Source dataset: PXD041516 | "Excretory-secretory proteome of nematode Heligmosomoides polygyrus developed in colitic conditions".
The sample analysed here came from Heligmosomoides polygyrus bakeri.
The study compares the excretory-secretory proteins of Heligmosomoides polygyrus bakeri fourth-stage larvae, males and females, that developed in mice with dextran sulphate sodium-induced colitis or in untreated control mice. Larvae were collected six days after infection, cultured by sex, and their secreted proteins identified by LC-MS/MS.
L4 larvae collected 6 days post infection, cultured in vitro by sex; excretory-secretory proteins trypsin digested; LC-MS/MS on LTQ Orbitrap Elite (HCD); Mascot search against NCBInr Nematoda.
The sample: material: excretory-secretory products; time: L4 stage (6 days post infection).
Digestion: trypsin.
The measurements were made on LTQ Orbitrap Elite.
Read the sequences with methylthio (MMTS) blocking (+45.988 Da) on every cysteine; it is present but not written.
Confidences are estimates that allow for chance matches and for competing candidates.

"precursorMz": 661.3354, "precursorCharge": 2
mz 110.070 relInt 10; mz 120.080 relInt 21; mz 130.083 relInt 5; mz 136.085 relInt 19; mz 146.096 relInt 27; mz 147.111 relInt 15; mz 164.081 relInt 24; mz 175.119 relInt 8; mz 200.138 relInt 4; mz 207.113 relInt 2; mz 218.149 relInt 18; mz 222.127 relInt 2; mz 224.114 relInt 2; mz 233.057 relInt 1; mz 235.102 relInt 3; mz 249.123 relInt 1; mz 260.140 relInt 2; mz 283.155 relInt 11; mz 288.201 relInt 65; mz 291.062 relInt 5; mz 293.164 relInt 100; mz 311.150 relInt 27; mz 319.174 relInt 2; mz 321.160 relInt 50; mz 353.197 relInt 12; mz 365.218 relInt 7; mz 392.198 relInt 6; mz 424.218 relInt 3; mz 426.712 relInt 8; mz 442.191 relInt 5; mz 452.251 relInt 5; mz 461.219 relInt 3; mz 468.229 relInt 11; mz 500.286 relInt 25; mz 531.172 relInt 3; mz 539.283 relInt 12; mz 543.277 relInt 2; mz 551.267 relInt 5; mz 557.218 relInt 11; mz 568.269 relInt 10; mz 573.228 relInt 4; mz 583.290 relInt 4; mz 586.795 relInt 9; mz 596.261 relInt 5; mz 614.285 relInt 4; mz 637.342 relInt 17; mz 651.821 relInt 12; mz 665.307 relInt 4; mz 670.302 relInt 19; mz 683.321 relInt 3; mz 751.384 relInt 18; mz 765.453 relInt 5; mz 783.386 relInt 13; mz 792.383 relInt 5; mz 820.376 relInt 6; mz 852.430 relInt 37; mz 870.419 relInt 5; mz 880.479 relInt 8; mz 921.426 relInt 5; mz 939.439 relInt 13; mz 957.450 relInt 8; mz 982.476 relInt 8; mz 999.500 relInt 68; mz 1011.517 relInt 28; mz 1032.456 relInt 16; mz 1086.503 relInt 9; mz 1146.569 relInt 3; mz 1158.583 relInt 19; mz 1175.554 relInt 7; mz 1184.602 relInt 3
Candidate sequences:
1. (+26.02)-HFMDLISSFAK, 0.80
Observed mass: 1320.656 Da
What each peak is:
- y9+, 1011.517
- b2+, 311.150
- b1+, 164.081
- immonium F, 120.080
- b5+, 670.302
- a1+, 136.085
- y10+, 1158.583
- y2+, 218.149
- y1+, 147.111
- b8-H2O+, 939.439
- b6+, 783.386
- y5+, 539.283
- b4+, 557.218
- a2+, 283.155
- immonium H, 110.070
- b9-H2O+, 1086.503
- y8+, 880.479
- b8+, 957.450
- b7-H2O++, 426.712
- b10+, 1175.554
- y3+, 365.218
- b6++, 392.198
- y7+, 765.453
- y4+, 452.251
- b3+, 442.191
- b7+, 870.419
- y2-H2O+, 200.138